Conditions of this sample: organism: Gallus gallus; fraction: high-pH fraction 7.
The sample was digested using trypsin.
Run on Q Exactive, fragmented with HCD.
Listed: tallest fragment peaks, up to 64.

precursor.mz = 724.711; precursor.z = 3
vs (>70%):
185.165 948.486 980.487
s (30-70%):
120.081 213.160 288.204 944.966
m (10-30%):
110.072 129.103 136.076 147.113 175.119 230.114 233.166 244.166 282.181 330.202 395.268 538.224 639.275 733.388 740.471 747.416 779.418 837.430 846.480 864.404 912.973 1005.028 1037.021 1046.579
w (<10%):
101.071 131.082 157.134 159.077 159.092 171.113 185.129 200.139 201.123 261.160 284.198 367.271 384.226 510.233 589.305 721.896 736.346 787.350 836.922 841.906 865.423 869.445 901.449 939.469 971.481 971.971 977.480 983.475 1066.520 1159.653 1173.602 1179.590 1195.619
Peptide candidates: {"VLASEDDRLPVIQM[Oxidation]WDLR": "99%"}
Mods: oxidation on M14; Chemical formula: C95H154N26O30S; Calculated mass: 2171.1045 Da; Matched intensity: 62%; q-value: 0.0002; Measured neutral mass: 2171.111 Da; Residues the ladder does not order: R8-L9, P10-V11, W15-D16
Peak annotations: immonium Q (101.071); int(AS-CO) (131.082); int(LA-CO) (157.134); int(AS) (159.077); immonium W (159.092); y1+ (175.119); int(LA) (185.129); a2+ (185.165); b2+ (213.160); b3+ (284.198); y2+ (288.204); y4+ (589.305); y11++ (721.896); y5+ (736.346); y12-CH4SO++ (747.416); y12++ (779.418); y13++ (836.922); y13++ 13C (837.430); y6+ (864.404); y14-CH4SO++ (869.445); y14++ (901.449); y15++ (944.966); y16-CH4SO++ (948.486); y16-H2O++ (971.481); y16-NH3++ (971.971); y7+ (977.480); y16++ (980.487); y17-CH4SO++ (1005.028); y17++ (1037.021); y9+ (1173.602); b11+ (1195.619)